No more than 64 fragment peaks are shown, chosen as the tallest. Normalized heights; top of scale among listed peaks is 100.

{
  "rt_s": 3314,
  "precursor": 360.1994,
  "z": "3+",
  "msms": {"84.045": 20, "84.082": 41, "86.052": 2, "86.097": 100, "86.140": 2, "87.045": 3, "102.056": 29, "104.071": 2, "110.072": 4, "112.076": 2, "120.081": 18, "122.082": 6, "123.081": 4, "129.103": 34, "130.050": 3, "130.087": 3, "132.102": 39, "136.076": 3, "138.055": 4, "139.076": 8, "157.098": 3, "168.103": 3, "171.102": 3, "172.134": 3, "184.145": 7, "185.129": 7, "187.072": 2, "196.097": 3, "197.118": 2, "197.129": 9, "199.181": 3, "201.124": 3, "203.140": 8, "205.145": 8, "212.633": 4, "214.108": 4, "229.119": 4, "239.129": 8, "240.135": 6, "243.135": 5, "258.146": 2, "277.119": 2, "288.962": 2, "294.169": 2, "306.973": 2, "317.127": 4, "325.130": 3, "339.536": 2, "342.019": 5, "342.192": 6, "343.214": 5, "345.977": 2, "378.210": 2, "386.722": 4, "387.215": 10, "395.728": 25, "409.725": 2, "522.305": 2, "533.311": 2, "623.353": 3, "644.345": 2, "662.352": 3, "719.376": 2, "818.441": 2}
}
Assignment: KEKFEGVEL - high
Mods: none
Elemental formula: C49H79N11O16
Intensity explained: 53%
Backbone bonds with an ion: 6 of 8
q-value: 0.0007
Order not shown by the fragments: K1-E2, K3-F4
Explained peaks: imm E-H2O at 84.045, imm K-NH3 at 84.082, imm L/I at 86.097, imm E at 102.056, imm F at 120.081, y1 at 132.102, b2-H2O at 240.135, y2-H2O at 243.135, b2 at 258.146, b7^2 at 409.725, b4 at 533.311, b5-H2O at 644.345, b5 at 662.352, b6 at 719.376, b7 at 818.441

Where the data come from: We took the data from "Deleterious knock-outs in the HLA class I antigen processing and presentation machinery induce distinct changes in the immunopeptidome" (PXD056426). The sample material stems from Homo sapiens. Sample details: strain: HAP1; material: cultured cells; extract: HLA class I immunopeptides (W6/32 immunoprecipitation). Was there a digestion step? No, the peptides were measured without protease treatment. The peptide ions were fragmented by HCD; the mass spectrometer was Q Exactive HF.